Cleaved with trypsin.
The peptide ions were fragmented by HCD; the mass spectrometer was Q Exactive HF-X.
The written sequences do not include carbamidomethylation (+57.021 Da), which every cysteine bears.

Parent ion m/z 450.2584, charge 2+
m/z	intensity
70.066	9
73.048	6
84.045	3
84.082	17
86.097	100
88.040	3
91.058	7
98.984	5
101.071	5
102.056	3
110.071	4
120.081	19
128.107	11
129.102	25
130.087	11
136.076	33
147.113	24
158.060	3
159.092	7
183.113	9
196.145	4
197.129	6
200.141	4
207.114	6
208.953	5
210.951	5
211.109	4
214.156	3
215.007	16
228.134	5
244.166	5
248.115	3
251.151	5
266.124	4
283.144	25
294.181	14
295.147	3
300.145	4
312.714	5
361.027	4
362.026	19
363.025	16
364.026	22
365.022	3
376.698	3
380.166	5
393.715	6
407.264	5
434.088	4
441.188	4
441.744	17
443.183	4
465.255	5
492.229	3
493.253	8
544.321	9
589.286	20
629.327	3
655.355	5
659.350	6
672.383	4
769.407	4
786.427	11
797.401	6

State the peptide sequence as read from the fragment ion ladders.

The neutral mass is 898.502 Da for the 2+ precursor at m/z 450.2584.

Series: y; read from: C-terminus; start: water plus a proton (19.018):
y1 147.113: +128.095 = K
y2 294.181: +147.068 = F
y3 407.264: +113.083 = L/I
y4 544.321: +137.057 = H
y5 672.383: +128.062 = Q
y6 786.427: +114.044 = N
From the last y ion to the whole peptide (MH+): 113.08 = L/I

b ladder (N-terminus first), start = proton (1.007):
b2 228.134: +227.127 = a gap that could be A + R, or L/I + N, or Q + V
b4 493.253: +265.119 = a gap that could be H + Q
Beyond the last b ion, up to the whole peptide (MH+, less water): 388.25 = a gap that this step does not resolve

Spectrum assigned to LNQHLFK (calc. 898.502 Da). These steps cannot tell L from I.

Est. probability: 99%
Identified fragments: y1 147.113, y2 294.181, y3 407.264, y4 544.321, y5 672.383, y6 786.427, y6^2+ 393.715, b2 228.134, b4 493.253, y1-H2O 129.102, y1-NH3 130.087, y5-NH3 655.355, y6-NH3 769.407, b2-NH3 211.109, a2 200.141, a4 465.255, p-NH3^2+ 441.744, internal-HL 251.151, internal-QH 266.124, internal-NQH 380.166, Q-NH3 immonium 84.045, K-NH3 immonium 84.082, L/I immonium 86.097, Q immonium 101.071, H immonium 110.071, F immonium 120.081